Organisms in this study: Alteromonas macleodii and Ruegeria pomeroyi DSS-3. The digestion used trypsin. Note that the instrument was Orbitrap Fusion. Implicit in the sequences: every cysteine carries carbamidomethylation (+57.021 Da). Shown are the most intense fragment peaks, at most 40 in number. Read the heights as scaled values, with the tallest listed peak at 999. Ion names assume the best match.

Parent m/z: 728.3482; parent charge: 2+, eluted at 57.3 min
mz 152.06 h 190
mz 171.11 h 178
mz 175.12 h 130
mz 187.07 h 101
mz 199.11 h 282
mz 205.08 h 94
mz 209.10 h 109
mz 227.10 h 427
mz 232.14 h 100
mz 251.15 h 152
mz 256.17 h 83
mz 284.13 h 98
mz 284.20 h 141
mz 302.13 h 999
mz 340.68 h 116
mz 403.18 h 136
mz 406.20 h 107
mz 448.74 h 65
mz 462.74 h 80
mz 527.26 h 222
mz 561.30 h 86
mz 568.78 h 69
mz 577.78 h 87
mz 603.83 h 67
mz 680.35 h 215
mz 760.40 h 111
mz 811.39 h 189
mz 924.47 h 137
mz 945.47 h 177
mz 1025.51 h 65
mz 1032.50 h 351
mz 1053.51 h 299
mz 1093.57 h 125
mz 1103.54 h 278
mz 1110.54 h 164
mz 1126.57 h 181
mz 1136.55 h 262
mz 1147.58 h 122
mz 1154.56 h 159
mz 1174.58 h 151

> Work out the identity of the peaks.
171.11	internal TP-CO
187.07	y2-H2O
199.11	internal TP
205.08	y2
209.10	b2
227.10	internal PE
284.13	y3-H2O
302.13	y3
340.68	b6^2+
403.18	y4
406.20	b7^2+
462.74	b8^2+
527.26	b9^2+
568.78	b10-H2O^2+
577.78	b10^2+
680.35	b6
811.39	b7
924.47	b8
1025.51	a9
1053.51	b9
1126.57	a10
1136.55	b10-H2O
1154.56	b10

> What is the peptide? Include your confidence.
HATRVDMIETPEG
Confidence: 99%

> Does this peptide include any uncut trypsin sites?
The chain stayed uncut after R4, which makes 1.

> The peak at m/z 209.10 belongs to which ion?
m/z 209.10 is identified as b2, representing the first 2 residues (HA), charge 1+.

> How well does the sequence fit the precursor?
The mass error is -0.4 ppm, as the calculated m/z is 728.3485.